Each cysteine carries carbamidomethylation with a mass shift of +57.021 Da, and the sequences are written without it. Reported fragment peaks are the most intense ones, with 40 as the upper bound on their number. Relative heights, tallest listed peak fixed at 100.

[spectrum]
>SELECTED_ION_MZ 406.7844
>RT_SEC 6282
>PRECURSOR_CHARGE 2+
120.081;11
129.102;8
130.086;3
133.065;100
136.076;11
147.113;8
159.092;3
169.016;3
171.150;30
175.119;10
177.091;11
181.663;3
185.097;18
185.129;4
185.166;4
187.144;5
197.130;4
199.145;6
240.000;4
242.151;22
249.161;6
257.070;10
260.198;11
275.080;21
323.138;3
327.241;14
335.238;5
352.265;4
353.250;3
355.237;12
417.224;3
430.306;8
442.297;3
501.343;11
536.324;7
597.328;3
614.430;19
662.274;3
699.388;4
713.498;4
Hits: {"VVIAGLLK": "99%"}
Chemical formula: C39H73N9O9 | Intensity explained: 34% | Backbone bonds with an ion: 6 of 7 | Protein match: Isoniazid-induced protein IniA (iniA, P9WJ99) | Protein positions: 73-80 | Species: Mycobacterium tuberculosis | Order taken from the database: G5-L6
Marked peaks: 171.150 is a2; 242.151 is int(IAG); 614.430 is y6; 355.237 is int(IAGL); 501.343 is y5; 260.198 is y2; 430.306 is y4; 147.113 is y1; 129.102 is y1-H2O; 199.145 is b2; 713.498 is y7; 130.086 is y1-NH3

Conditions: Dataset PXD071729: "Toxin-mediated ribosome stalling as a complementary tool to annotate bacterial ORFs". In terms of species, the sample is from Mycobacterium tuberculosis H37Rv. Enzyme used for proteolysis: trypsin. Tandem mass spectra were obtained on Orbitrap Eclipse.